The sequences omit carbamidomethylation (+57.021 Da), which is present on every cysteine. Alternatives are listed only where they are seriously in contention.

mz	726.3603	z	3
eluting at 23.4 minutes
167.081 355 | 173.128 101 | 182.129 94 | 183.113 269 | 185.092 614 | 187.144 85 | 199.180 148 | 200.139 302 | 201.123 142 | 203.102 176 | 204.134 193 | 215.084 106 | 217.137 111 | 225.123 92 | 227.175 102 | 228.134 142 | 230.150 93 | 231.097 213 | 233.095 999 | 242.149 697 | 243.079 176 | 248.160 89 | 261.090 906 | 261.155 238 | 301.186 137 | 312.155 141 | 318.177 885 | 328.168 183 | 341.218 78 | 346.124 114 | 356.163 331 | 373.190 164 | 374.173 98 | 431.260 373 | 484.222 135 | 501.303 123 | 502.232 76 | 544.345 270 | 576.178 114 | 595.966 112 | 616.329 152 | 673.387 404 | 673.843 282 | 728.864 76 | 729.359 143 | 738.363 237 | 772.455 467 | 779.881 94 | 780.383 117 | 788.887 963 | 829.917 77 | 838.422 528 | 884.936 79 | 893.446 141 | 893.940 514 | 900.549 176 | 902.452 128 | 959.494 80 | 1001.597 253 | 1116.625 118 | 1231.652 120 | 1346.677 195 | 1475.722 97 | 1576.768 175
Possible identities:
1) EMIQVTEDDDTKVELLGGGK | high
Modified residues: none
Elemental formula: C91H153N23O36S
Theoretical neutral mass: 2176.0569 Da
Bonds covered: 17 of 19
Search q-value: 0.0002
Source protein: Methyl-coenzyme M reductase I subunit beta (mcrB, O27236)
Position in protein: 91-110
Protein's organism: Methanothermobacter thermautotrophicus
Peak labels: internal VT-CO = 173.128 | internal VT-H2O = 183.113 | internal LL-CO = 199.180 | internal QV-CO = 200.139 | internal VT = 201.123 | internal TE-CO = 203.102 | y2 = 204.134 | internal LL = 227.175 | internal QV = 228.134 | internal TK = 230.150 | internal TE = 231.097 | a2 = 233.095 | internal IQ = 242.149 | b2-H2O = 243.079 | b2 = 261.090 | y3 = 261.155 | y4 = 318.177 | internal IQV = 341.218 | internal TED = 346.124 | b3-H2O = 356.163 | internal MIQ = 373.190 | b3 = 374.173 | y5 = 431.260 | b4-H2O = 484.222 | y10^2 = 501.303 | b4 = 502.232 | y6 = 544.345 | y12^2 = 616.329 | y7 = 673.387 | y13^2 = 673.843 | y14-H2O^2 = 729.359 | y14^2 = 738.363 | y8 = 772.455 | y15-H2O^2 = 779.881 | y15-H2O^2 13C = 780.383 | y15^2 = 788.887 | y16^2 = 838.422 | y17-H2O^2 = 893.446 | y17-NH3^2 = 893.940 | y9 = 900.549 | y17^2 = 902.452 | y10 = 1001.597 | y11 = 1116.625 | y12 = 1231.652 | y13 = 1346.677 | y14 = 1475.722 | y15 = 1576.768

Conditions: Experimental condition: organism: SEM1b microbial consortium (Ruminiclostridium thermocellum, Coprothermobacter proteolyticus, Methanothermobacter thermautotrophicus and others); material: cells from culture; medium: spruce cellulose medium; time: 18 h. Digest: trypsin. The instrument in this experiment was Q Exactive; ions were fragmented by HCD.